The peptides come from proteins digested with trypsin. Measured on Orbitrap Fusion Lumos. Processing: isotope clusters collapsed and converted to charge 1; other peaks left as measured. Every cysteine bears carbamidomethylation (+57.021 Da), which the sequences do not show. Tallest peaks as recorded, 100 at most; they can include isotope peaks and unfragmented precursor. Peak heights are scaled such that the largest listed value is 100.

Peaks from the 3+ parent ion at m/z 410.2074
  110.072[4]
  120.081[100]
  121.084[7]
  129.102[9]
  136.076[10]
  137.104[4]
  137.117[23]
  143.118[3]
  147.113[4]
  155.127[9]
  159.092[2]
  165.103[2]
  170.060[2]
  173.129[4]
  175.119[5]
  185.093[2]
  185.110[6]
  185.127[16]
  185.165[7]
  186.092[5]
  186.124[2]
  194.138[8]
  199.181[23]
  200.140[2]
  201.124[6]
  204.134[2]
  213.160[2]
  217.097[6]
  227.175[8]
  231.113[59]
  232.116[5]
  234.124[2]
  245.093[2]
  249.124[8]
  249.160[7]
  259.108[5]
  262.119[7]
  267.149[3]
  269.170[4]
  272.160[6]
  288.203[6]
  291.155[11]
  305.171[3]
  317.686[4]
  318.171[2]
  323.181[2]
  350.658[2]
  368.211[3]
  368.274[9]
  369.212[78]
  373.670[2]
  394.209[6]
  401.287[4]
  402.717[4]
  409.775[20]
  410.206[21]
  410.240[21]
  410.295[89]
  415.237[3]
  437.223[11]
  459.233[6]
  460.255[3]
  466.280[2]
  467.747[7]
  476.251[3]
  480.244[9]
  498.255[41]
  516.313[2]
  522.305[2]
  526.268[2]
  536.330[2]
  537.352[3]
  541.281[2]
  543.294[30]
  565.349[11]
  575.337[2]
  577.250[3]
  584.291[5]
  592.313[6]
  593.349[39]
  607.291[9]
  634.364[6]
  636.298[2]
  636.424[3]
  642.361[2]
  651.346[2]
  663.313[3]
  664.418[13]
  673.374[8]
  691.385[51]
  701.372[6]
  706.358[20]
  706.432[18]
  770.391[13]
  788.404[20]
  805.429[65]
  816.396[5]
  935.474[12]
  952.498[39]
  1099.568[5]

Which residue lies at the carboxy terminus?
Residue: arginine (R).

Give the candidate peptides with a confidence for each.
EFFNGK[+8.0142]EPSR[+10.0083] 99%

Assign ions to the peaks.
[(120.081, "imm. F"), (121.084, "imm. F iso1"), (185.093, "internal PS"), (185.110, "y3 2+"), (185.127, "y1"), (194.138, "internal GK[+8.0142]"), (234.124, "internal FN-CO"), (249.124, "a2"), (259.108, "b2-H2O"), (262.119, "internal FN"), (272.160, "y2"), (305.171, "internal GK[+8.0142]E-H2O"), (317.686, "y5 2+"), (318.171, "y8 3+"), (323.181, "internal GK[+8.0142]E"), (369.212, "y3"), (394.209, "y7-H2O 2+"), (410.206, "precursor 3+"), (437.223, "internal NGK[+8.0142]E"), (467.747, "y8-H2O 2+"), (480.244, "y4-H2O"), (498.255, "y4"), (541.281, "y9-H2O 2+"), (634.364, "y5"), (673.374, "y6-H2O"), (691.385, "y6"), (788.404, "y7-NH3"), (805.429, "y7"), (935.474, "y8-NH3"), (952.498, "y8"), (1099.568, "y9")]